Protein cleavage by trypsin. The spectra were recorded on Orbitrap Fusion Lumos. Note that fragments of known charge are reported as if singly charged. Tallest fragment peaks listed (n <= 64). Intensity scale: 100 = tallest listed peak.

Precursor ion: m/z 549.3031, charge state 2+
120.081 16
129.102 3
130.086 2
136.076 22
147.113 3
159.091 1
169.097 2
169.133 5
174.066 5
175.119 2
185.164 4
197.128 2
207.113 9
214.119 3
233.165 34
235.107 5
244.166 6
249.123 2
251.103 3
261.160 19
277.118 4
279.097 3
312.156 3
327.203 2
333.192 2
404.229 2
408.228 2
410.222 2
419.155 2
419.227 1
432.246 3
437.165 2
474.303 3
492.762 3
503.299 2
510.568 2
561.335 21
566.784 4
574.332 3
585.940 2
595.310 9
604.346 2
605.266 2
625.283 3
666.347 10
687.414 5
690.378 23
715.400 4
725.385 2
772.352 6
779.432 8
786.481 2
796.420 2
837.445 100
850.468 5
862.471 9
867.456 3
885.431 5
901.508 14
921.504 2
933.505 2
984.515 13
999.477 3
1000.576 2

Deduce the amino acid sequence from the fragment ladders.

The precursor appears at m/z 549.3031 with charge 2+; its neutral mass is 1096.592 Da.

y ladder (C-terminus first), start = water + proton (19.018):
y1 175.119: +156.101 = R
y ion 474.303: +299.184 = an unread stretch
y ion 561.335: +87.032 = S
y ion 690.378: +129.043 = E
y ion 837.445: +147.067 = F
y ion 984.515: +147.070 = F
Last y -> MH+ (whole peptide): 113.08 = L/I

b series read N-terminus first; origin at a proton (1.007):
b2 261.160: +260.153 = tentatively F + L/I, order unknown
b3 408.228: +147.068 = F

These singly charged ions give only part of the sequence: LFFES[299.184]R. L = Leu or Ile.

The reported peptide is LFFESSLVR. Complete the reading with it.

Gap 299.184 -> SLV (299.185)
Total: 1096.592 Da calculated, 1096.592 Da from the precursor.

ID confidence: secure, 99%
Fragment assignments: y7 837.445, a2 233.165, y6 690.378, y5 561.335, b2 261.160, imm F 120.081, y8 984.515, internal-FE 277.118, y4 474.303, y8²⁺ 492.762, y1 175.119, y7-H2O²⁺ 410.222, internal-FE-CO 249.123, b3 408.228, y7²⁺ 419.227